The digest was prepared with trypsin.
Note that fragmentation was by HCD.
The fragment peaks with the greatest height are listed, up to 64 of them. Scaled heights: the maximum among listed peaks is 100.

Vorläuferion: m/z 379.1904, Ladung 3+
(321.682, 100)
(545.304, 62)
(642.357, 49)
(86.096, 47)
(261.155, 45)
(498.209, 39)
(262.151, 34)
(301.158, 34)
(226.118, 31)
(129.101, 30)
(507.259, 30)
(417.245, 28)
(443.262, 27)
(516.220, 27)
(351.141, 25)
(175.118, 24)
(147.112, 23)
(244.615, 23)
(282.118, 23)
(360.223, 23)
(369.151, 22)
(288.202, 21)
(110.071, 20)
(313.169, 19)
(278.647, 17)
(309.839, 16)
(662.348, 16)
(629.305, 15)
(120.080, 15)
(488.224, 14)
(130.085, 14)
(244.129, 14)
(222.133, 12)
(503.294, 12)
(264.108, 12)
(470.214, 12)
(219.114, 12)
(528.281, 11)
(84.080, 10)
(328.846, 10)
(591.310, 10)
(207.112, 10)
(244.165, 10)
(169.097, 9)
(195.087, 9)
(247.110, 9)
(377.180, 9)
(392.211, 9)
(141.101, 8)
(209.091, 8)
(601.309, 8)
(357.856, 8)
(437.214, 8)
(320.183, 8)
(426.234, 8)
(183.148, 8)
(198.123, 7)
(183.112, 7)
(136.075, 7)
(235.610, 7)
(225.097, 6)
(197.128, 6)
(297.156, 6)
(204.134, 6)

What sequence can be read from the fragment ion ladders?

In neutral form, the 3+ precursor at m/z 379.1904 has a mass of 1134.549 Da.

y ladder from the C-terminus, baseline water + proton = 19.018:
y1 147.112: +128.094 = K
y2 261.155: +114.043 = N
y3 360.223: +99.068 = V
y4 507.259: +147.036 = M(+15.99)
Whole peptide (MH+) minus the last y ion: 628.30 = a gap that this step does not resolve

The b ladder begins at 1.007 (a proton) and is read from the N-terminus:
b(n) 282.118: +281.111 = a gap that this step does not resolve
b(n) 369.151: +87.033 = S
b(n) 516.220: +147.069 = F
b(n) 629.305: +113.085 = L/I

From these steps alone: <281.111>SFLM(ox)VNK. Read L as L or I.

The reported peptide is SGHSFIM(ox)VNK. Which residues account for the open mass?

- SGH: calculated 281.112, observed 281.111
Whole peptide: calculated 1134.549 Da, measured 1134.549.

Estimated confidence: very strong
Peaks accounted for: 147.112 is y1, 261.155 is y2, 360.223 is y3, 507.259 is y4, 282.118 is b3, 369.151 is b4, 516.220 is b5, 629.305 is b6, 129.101 is y1-H2O, 130.085 is y1-NH3, 244.129 is y2-NH3, 443.262 is y4-CH4SO, 264.108 is b3-H2O, 351.141 is b4-H2O, 498.209 is b5-H2O, 488.224 is a5, 601.309 is a6, 357.856 is parent-CH4SO³⁺, 84.080 is immonium K-NH3, 86.096 is immonium L/I, 110.071 is immonium H, 120.080 is immonium F